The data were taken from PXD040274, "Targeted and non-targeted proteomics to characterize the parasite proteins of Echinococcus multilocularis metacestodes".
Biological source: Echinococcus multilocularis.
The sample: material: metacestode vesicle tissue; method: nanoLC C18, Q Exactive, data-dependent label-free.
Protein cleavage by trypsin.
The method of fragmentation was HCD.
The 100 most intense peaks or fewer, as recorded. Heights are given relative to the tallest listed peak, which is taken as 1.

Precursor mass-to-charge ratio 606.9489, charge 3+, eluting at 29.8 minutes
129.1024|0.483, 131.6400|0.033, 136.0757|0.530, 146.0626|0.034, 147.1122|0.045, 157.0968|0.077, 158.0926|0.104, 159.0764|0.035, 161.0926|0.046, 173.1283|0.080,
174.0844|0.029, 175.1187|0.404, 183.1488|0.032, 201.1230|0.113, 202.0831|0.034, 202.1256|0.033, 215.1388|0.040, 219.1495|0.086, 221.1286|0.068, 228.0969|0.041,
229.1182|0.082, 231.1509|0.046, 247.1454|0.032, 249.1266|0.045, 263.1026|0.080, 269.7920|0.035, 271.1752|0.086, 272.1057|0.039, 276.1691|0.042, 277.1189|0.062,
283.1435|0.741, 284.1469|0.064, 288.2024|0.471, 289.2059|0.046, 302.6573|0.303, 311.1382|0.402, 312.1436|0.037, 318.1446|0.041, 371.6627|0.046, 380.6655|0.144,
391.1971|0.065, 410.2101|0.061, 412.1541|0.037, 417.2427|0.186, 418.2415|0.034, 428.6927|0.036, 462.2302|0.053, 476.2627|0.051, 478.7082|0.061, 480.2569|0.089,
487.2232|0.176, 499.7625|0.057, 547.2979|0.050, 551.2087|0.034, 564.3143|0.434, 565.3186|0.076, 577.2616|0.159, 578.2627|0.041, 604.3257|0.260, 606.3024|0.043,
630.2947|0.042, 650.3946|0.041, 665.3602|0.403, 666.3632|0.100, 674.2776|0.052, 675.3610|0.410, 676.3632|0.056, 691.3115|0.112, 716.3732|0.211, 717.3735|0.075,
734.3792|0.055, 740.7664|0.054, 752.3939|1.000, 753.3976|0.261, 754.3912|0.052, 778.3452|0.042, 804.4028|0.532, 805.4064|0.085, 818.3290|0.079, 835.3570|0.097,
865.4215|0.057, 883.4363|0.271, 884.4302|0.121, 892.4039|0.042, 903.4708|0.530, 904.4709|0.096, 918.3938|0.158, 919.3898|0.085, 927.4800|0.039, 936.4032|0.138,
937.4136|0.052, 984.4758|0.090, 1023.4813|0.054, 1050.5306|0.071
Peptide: KFDADNSGTMSTFELR
Certainty: confident
Mods: none
Molecular formula: C77H119N21O28S
Theoretical neutral mass: 1817.8254 Da
Backbone bonds with an ion: 13 of 15
Protein match: Calpain A (EmuJ_000911200, A0A068Y9K5)
Protein's organism: Echinococcus multilocularis
Identified fragments: y1-NH3 = 158.0926 | int. GT = 159.0764 | y1 = 175.1187 | int. NS = 202.0831 | int. FD = 263.1026 | y2-NH3 = 271.1752 | b2 = 276.1691 | int. FE = 277.1189 | y2 = 288.2024 | y2 M+1 = 289.2059 | b7-H2O²⁺ = 380.6655 | b3 = 391.1971 | y3 = 417.2427 | b4 = 462.2302 | y4 = 564.3143 | y4 M+1 = 565.3186 | b5 = 577.2616 | b5 M+1 = 578.2627 | y5 = 665.3602 | y5 M+1 = 666.3632 | b6-NH3 = 674.2776 | b6 = 691.3115 | y6-H2O = 734.3792 | y6 = 752.3939 | y6 M+1 = 753.3976 | b8-NH3 = 818.3290 | b8 = 835.3570 | y7-H2O = 865.4215 | y7 = 883.4363 | b9-H2O = 918.3938 | b9-H2O M+1 = 919.3898 | b9 = 936.4032 | b9 M+1 = 937.4136 | y8 = 984.4758 | y9-H2O = 1023.4813
Likely also present: YFVEAGAMAVR [z=2] - b2 = 311.1382 | b3 = 410.2101 | y4 = 476.2627 | y5 = 547.2979 | y6 = 604.3257 | y7 = 675.3610 | y8 = 804.4028 | y9 = 903.4708